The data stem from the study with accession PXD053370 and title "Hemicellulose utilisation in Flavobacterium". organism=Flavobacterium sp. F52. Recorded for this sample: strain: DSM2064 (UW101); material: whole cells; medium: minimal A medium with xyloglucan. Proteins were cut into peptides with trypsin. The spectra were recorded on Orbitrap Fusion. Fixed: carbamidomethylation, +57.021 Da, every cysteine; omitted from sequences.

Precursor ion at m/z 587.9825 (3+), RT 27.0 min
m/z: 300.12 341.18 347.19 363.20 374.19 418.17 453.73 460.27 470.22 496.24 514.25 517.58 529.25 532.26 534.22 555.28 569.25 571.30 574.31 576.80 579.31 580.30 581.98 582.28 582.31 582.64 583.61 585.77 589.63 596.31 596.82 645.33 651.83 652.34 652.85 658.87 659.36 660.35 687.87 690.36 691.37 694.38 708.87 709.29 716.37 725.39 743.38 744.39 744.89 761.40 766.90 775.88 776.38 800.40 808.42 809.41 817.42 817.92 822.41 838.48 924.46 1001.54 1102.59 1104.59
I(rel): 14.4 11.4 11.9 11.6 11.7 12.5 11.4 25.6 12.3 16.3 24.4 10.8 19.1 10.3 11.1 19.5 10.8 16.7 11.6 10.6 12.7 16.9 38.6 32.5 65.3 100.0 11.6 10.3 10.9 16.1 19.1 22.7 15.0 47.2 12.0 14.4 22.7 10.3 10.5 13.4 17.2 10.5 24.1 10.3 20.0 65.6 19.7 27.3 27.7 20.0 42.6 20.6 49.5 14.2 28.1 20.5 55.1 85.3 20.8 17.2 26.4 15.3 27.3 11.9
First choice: KTTDTITYLHQIAEK (confidence 99%)
Modifications: none
Molecular formula: C78H128N20O26
Theoretical neutral mass: 1760.9309 Da
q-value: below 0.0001
Measured neutral mass: 1760.926 Da
Peak assignments: 347.19 is y3, 363.20 is y6^2+, 453.73 is b8-H2O^2+, 460.27 is y4, 529.25 is b5-H2O, 571.30 is y5-NH3, 581.98 is prec-H2O^3+, 582.31 is prec-NH3^3+, 582.64 is prec-NH3^3+ 13C, 651.83 is b11^2+, 658.87 is y11^2+, 660.35 is b6, 716.37 is y12^2+, 725.39 is y6, 743.38 is b7-H2O, 744.39 is b7-NH3, 761.40 is b7, 766.90 is y13^2+, 808.42 is b14^2+, 817.42 is y14^2+, 817.92 is y14^2+ 13C, 838.48 is y7, 924.46 is b8, 1001.54 is y8, 1102.59 is y9